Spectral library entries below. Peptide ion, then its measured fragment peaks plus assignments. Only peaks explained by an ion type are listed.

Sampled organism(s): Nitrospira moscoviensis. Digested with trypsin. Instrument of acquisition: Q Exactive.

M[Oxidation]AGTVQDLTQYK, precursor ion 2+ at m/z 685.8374
101.072 15 immonium Q
129.103 100 y1-18
130.087 25 y1-17
136.076 34 immonium Y
147.113 46 y1
155.081 15 b2-64
191.085 65 a2
219.080 51 b2
276.100 14 b3
310.177 24 y2
311.172 10 int(TVQ-18)
329.181 7 int(TVQ)
359.137 14 b4-18
421.209 10 y3-17
539.280 25 y4
652.368 14 y5
767.388 18 y6
878.429 8 y7-17
895.446 14 y7
994.509 9 y8
Probability correct: 0.99

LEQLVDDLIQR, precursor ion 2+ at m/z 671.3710
101.071 100 immonium Q
175.118 66 y1
215.138 66 a2
242.150 36 int(QL)
243.132 57 b2
286.148 37 y2-17
303.175 33 y2
371.190 91 b3
529.343 75 y4
541.303 41 y9-18^2
644.366 73 y5
759.388 97 y6
858.455 79 y7
971.529 71 y8
1082.564 33 y9-17
Probability correct: 0.99